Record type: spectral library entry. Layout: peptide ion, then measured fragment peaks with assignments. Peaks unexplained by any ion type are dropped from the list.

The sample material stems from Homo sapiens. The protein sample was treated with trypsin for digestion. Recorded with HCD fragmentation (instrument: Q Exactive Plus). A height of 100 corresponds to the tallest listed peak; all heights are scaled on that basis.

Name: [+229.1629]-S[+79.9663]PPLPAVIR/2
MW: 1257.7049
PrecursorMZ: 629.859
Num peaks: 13
175.119 18 y1
230.170 68 tag ion
268.165 5 internal-PAV
369.172 7 a1
397.167 28 b1
538.333 7 y5-NH3
555.359 11 y5
580.869 22 parent-H3PO4^2+
621.342 6 parent-NH3^2+
704.356 8 b4
765.495 20 y7
845.520 8 y8-NH3
862.548 100 y8
Estimated confidence: 99%

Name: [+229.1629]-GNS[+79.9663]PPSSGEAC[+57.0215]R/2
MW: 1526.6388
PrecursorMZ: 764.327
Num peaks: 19
175.119 14 y1
230.170 17 tag ion
259.196 4 a1
287.191 14 b1
318.122 8 y2-NH3
373.238 6 a2
389.158 4 y3-NH3
401.233 16 b2
406.185 14 y3
470.255 100 b3-H3PO4
679.281 3 y6
715.336 90 parent-H3PO4^2+
766.312 4 y7
863.365 8 y8
942.406 11 y9-H2O
943.389 7 y9-NH3
960.417 97 y9
1024.486 7 b9-H3PO4
1029.438 8 y10-H3PO4
Estimated confidence: 99%

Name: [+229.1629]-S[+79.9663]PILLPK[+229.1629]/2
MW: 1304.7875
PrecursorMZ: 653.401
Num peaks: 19
183.149 4 internal-PI-CO
211.143 5 internal-PI
230.169 32 tag ion
324.227 8 internal-PIL
369.172 4 a1
376.274 16 y1
397.167 28 b1
473.327 100 y2
509.326 3 b3-H3PO4
579.308 3 a3
586.410 18 y3
604.410 26 parent-H3PO4^2+
607.303 4 b3
622.410 6 b4-H3PO4
699.494 13 y4
720.387 5 b4
735.494 7 b5-H3PO4
833.470 4 b5
909.630 22 y6
Estimated confidence: 99%

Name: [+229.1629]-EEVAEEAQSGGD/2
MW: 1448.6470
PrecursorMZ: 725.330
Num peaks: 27
134.044 19 y1
145.060 13 internal-SG
183.076 6 internal-AE-H2O
191.066 31 y2
200.102 10 internal-AQ
201.086 10 internal-AE
202.081 13 internal-SGG
230.169 17 tag ion
241.081 8 internal-EE-H2O
248.087 9 y3
259.091 10 internal-EE
317.108 6 y4-H2O
335.118 9 y4
359.211 11 b1
445.166 6 y5-H2O
460.259 5 a2
488.253 35 b2
559.325 8 a3
587.321 53 b3
658.358 72 b4
759.406 11 a5
787.400 100 b5
888.449 15 a6
898.431 6 b6-H2O
916.442 86 b6
987.478 37 b7
1115.535 7 b8
Estimated confidence: 99%